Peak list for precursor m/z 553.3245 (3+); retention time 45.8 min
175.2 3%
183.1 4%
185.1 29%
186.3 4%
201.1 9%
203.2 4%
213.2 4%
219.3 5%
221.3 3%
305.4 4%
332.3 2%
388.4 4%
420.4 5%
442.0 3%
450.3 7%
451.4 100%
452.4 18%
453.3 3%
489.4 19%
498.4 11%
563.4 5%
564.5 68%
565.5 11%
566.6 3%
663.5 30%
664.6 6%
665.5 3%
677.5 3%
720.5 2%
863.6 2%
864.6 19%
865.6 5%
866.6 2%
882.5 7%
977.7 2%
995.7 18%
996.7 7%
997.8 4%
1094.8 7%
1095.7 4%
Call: [iTRAQ8plex]-DIM[Oxidation]DSLVLK[iTRAQ8plex]
P(correct): 0.99
Competing matches: n/a
Mods: an iTRAQ 8-plex tag on the N-terminus, oxidation on M3 and an iTRAQ 8-plex tag on K9
Molecular formula: C59[13C]14H128N16[15N]2O22S
Theoretical neutral mass: 1656.9582 Da
Mass error: -3.9 ppm
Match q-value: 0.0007
From protein: Leucine rich repeat containing 47 (Lrrc47, F1LT49)
Residues: 513-521
Residues the ladder does not order: M3-D4
Fragment matches: {"y3²⁺": 332.3, "b1": 420.4, "b5²⁺": 442.0, "y1": 451.4, "y1 13C": 452.4, "b6-H2O²⁺": 489.4, "b6²⁺": 498.4, "y7²⁺": 563.4, "y2": 564.5, "y2 13C": 565.5, "y3": 663.5, "y3 13C": 664.6, "y5": 863.6, "b5-H2O": 864.6, "b5-H2O 13C": 865.6, "b5": 882.5, "b6": 995.7, "b6 13C": 996.7, "b7": 1094.8, "b7 13C": 1095.7}

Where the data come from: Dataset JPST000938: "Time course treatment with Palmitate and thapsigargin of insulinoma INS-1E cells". The sample under study is from Rattus rattus. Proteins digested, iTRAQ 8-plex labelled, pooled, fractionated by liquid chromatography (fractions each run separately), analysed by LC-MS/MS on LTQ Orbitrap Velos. Recorded for this sample: material: INS-1E insulinoma cells; strain: INS-1E. Peptides were generated by digestion with trypsin. Instrument: LTQ Orbitrap Velos; fragmentation: CID. Fragment masses are of low resolution, good to about 0.5 m/z.